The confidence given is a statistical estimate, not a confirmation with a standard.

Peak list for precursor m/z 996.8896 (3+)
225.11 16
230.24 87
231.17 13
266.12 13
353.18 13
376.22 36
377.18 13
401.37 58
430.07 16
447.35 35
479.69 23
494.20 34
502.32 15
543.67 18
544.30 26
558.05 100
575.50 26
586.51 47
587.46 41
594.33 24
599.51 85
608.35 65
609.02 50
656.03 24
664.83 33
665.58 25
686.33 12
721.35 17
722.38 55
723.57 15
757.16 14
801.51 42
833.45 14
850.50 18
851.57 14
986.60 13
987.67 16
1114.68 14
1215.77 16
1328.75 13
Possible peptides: {"[+229.1629]-K[+229.1629]VDGQQTIIAC[+57.0215]IESHQFQAK[+229.1629]": "very high"}
Elemental formula: C123[13C]12H221N32[15N]3O38S | Share of listed intensity explained: 55% | Protein match: F-actin-capping protein subunit alpha-2 (Capza2, P47754) | Location: 147-166 | Protein's organism: Mus musculus | Measured neutral mass: 2987.647 Da | Residues whose order the peaks leave open: K1-D3, C11-S14
Peak assignments: b6^2+ 558.05 | b7^2+ 608.35 | b3^2+ 401.37 | y4 722.38 | b3 801.51 | y1 376.22 | y2 447.35 | y6^2+ or b5^2+ 494.20 | b8^2+ 664.83 | y3 575.50 | y5 850.50 | b9^2+ 721.35 | b4^2+ 430.07 | y6 987.67 | b7 1215.77 | y4 13C 723.57 | b10^2+ 757.16 | y5-NH3 833.45 | b6 1114.68 | b5 986.60 | b8 1328.75 | y1 13C 377.18

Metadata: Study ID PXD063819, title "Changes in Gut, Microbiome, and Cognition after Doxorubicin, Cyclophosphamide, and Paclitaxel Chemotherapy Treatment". Sampled organism(s): Mus musculus. The proteins were cleaved with trypsin. Mass spectrometer: Orbitrap Eclipse. Fragment m/z values are accurate only to about 0.5.